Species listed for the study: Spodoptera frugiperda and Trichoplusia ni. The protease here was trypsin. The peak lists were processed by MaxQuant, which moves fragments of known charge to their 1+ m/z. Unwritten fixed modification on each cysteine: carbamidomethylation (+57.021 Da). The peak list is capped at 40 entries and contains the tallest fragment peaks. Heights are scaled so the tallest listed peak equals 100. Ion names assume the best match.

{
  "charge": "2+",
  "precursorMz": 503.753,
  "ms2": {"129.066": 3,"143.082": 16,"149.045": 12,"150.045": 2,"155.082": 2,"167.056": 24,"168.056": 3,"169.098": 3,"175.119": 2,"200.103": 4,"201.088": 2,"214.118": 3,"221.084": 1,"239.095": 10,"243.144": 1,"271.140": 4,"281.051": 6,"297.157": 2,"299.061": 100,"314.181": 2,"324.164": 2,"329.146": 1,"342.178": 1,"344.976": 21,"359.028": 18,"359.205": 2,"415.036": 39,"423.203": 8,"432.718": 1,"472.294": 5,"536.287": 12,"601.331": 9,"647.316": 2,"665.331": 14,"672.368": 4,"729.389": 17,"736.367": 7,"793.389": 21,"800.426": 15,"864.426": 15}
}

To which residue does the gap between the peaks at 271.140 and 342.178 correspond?
Delta = 71.038; match: alanine (A) (residue mass 71.037).

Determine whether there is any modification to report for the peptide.
Yes, the following: oxidation on M9.

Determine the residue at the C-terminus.
Arginine (R)

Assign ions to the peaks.
175.119 → y1
423.203 → y3
536.287 → y4
665.331 → y5
736.367 → y6
793.389 → y7
864.426 → y8
432.718 → y8^2
143.082 → b2
214.118 → b3
271.140 → b4
342.178 → b5
359.205 → y3-CH4SO
601.331 → y5-CH4SO
647.316 → y5-H2O
672.368 → y6-CH4SO
729.389 → y7-CH4SO
800.426 → y8-CH4SO
324.164 → b5-H2O
243.144 → a4
314.181 → a5
200.103 → AAG internal
329.146 → AGAE internal

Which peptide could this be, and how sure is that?
* AAAGAELTM[+15.9949]R 0.99

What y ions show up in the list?
y1, y3, y4, y5, y6, y7 and y8.

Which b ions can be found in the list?
b2, b3, b4 and b5.

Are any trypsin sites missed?
Missed sites: 0.

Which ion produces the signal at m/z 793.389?
m/z 793.389 is y7: the last 7 residues (GAELTMR), charge 1+.